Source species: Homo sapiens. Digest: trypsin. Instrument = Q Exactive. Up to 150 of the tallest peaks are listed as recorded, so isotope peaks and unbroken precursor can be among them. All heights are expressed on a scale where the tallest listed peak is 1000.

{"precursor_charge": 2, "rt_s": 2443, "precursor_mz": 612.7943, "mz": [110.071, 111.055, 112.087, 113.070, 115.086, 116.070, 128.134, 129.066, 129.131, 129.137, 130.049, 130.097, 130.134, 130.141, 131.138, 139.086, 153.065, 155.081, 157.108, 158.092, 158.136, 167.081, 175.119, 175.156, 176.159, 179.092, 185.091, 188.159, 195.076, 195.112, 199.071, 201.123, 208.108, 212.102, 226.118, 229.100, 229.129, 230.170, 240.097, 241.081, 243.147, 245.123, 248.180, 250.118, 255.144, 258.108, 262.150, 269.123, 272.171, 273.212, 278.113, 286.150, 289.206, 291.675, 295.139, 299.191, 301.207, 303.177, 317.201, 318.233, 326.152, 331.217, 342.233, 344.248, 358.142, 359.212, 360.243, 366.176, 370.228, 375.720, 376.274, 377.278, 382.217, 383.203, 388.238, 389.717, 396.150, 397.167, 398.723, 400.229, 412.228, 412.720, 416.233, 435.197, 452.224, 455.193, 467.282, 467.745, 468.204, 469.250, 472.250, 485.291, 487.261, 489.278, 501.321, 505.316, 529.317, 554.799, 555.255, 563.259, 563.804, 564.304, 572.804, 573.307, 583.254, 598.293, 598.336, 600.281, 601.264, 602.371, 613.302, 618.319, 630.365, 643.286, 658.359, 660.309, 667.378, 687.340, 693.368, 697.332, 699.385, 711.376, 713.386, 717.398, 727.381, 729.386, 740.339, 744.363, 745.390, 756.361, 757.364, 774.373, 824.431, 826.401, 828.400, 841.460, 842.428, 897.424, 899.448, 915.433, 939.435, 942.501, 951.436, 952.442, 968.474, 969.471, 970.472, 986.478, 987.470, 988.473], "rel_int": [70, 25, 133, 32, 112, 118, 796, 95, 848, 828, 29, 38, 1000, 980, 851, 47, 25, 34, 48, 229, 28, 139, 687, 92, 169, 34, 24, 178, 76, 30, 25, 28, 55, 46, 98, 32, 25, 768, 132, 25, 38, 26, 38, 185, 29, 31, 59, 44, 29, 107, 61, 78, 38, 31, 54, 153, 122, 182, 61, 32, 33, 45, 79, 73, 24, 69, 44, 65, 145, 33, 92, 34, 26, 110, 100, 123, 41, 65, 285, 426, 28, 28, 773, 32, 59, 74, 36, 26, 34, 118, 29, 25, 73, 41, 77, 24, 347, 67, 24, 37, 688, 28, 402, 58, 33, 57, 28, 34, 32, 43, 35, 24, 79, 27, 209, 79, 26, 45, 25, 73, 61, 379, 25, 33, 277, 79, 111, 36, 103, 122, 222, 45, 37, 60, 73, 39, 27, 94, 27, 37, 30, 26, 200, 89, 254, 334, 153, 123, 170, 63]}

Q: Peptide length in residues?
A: Residues: 8.

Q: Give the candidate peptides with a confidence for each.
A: {"[TMT6plex]-ADLES[Phospho]PQR": "confident"}

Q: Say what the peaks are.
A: 175.119 y1, 303.177 y2, 400.229 y3, 301.207 b1, 416.233 b2, 529.317 b3, 658.359 b4, 157.108 y1-H2O, 158.092 y1-NH3, 286.150 y2-NH3, 382.217 y3-H2O, 383.203 y3-NH3, 469.250 y4-H3PO4, 598.293 y5-H3PO4, 711.376 y6-H3PO4, 826.401 y7-H3PO4, 727.381 b5-H3PO4, 824.431 b6-H3PO4, 273.212 a1, 388.238 a2, 501.321 a3, 630.365 a4, 563.804 prec-H3PO4++, 112.087 imm R-NH3, 230.170 cleaved tag, 128.134 reporter, 129.131 reporter, 129.137 reporter, 130.134 reporter, 130.141 reporter, 131.138 reporter, 564.304 prec-H3PO4++ 13C

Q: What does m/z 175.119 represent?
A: The peak at m/z 175.119 belongs to y1, i.e. the last residue (R), charge 1+.